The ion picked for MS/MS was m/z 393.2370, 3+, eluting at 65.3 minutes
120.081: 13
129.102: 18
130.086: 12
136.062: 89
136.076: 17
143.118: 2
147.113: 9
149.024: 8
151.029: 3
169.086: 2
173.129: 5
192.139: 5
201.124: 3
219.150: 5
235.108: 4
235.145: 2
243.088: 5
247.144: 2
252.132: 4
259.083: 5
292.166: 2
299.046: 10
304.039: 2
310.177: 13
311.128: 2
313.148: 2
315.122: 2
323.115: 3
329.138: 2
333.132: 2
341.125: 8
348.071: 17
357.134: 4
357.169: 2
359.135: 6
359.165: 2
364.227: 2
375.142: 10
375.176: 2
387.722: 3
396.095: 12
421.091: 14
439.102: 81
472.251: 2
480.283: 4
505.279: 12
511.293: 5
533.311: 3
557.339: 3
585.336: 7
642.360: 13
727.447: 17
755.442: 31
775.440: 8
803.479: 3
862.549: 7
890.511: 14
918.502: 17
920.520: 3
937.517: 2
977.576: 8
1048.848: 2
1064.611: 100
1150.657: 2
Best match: ISDRLIGIYK (99%)
Formula: C54H92N14O15
Matched intensity: 38%
Bonds covered: 9 of 9
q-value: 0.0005
Protein match: Structural maintenance of chromosomes protein 4 (SMC4, Q9NTJ3)
Organism: Homo sapiens
Fragment matches:
ion	m/z
y1	147.113
y2	310.177
y4	480.283
y7	862.549
y8	977.576
y9	1064.611
b2	201.124
b4	472.251
b5	585.336
b7	755.442
y1-H2O	129.102
y1-NH3	130.086
y2-H2O	292.166
a2	173.129
a5	557.339
a7	727.447
SDR internal	359.165
Imm-Y	136.076

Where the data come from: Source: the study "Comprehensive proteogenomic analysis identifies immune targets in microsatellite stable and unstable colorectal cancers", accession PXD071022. Derived from Homo sapiens. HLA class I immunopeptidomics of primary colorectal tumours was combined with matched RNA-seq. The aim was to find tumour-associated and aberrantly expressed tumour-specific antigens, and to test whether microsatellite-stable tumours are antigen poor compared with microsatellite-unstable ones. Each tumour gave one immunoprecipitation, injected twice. Recorded for this sample: material: primary tumor tissue (colon); clinical group: gastrointestinal stromal tumor; extract: HLA class I peptides (W6/32 immunoprecipitation). Keep in mind that nobody digested this sample with a protease before measuring it. Measured on Orbitrap Ascend.